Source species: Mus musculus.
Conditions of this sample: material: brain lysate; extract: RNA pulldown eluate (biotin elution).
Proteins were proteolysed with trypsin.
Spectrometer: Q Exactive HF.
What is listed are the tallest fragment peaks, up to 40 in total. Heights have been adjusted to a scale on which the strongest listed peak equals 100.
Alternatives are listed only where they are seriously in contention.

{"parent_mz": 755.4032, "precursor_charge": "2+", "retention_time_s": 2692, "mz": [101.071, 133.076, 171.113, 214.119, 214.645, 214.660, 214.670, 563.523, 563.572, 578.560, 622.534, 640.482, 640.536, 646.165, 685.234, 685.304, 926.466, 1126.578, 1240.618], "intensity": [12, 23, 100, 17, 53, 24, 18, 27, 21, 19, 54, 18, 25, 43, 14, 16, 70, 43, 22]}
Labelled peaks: y8 at 926.466 | y10 at 1126.578 | y11 at 1240.618 | b2 at 171.113 | imm. Q at 101.071
Sequence: VAVNSLSQLEAHNK - probable, 90%
Modified residues: none
Molecular formula: C64H108N20O22
Share of listed intensity explained: 40%
Cleavages seen: 4 of 13
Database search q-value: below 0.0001
Measured neutral mass: 1508.792 Da
Order taken from the database: V1-A2, S5-L6, S7-K14